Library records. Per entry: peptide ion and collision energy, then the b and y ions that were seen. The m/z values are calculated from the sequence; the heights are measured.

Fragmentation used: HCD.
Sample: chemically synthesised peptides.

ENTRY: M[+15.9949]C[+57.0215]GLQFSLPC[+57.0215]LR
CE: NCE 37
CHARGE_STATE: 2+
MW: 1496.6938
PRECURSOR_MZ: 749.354
m/z, rel. int. %, assignment
175.119, 26, y1
288.203, 8, y2
308.073, 73, b2
365.095, 76, b3
448.234, 7, y3
478.179, 12, b4
545.286, 100, y4
606.237, 3, b5
658.370, 24, y5
745.403, 71, y6
892.471, 87, y7
1020.530, 65, y8
1133.614, 17, y9
1190.635, 40, y10
1350.666, 8, y11

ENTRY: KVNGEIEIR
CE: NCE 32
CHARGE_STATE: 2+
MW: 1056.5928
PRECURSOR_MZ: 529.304
m/z, rel. int. %, assignment
175.119, 19, y1
228.171, 9, b2
288.203, 31, y2
342.214, 2, b3
417.246, 5, y3
530.330, 12, y4
641.362, 2, b6
659.372, 4, y5
716.394, 22, y6
770.404, 9, b7
830.437, 100, y7
883.488, 2, b8
929.505, 50, y8

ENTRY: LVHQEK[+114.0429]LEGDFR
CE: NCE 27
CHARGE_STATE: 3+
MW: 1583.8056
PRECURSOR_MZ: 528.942
m/z, rel. int. %, assignment
175.119, 5, y1
213.160, 10, b2
322.187, 65, y2
350.219, 14, b3
368.685, 4, y6^2
425.233, 29, b6^2
437.214, 5, y3
478.277, 8, b4
481.775, 27, b7^2
489.754, 11, y7^2
494.236, 73, y4
546.296, 17, b8^2
554.275, 2, y8^2
607.320, 17, b5
618.304, 5, y9^2
623.278, 100, y5
632.320, 9, b10^2
686.834, 53, y10^2
736.362, 56, y6
849.458, 14, b6
962.542, 4, b7
978.500, 3, y7
1107.543, 2, y8

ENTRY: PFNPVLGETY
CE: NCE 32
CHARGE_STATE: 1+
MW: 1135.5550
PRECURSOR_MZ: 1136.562
m/z, rel. int. %, assignment
182.081, 2, y1
245.128, 20, b2
283.129, 4, y2
359.171, 100, b3
456.224, 40, b4
555.293, 45, b5
582.277, 12, y5
668.377, 19, b6
725.398, 7, b7
778.398, 35, y7
854.441, 8, b8
892.441, 3, y8
955.488, 3, b9

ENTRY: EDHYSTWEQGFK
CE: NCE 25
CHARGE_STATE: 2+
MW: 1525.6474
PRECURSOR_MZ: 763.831
m/z, rel. int. %, assignment
147.113, 12, y1
351.203, 20, y3
382.136, 52, b3
479.261, 16, y4
545.199, 32, b4
608.304, 8, y5
632.231, 8, b5
641.796, 100, y10^2
699.310, 24, y11^2
794.383, 20, y6
895.431, 24, y7
982.463, 84, y8
1048.401, 12, b8
1145.526, 56, y9
1176.459, 4, b9
1233.481, 8, b10

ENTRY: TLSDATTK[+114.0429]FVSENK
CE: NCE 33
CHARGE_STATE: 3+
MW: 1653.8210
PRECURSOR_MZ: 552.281
m/z, rel. int. %, assignment
147.113, 19, y1
215.139, 53, b2
261.156, 53, y2
302.171, 4, b3
390.198, 14, y3
417.198, 3, b4
477.230, 100, y4
483.256, 10, y7^2
533.780, 10, y8^2
576.299, 54, y5
584.304, 11, y9^2
589.283, 3, b6
619.822, 7, y10^2
720.852, 13, y12^2
723.367, 89, y6
965.505, 33, y7
1066.553, 38, y8
1167.600, 17, y9
1238.638, 5, y10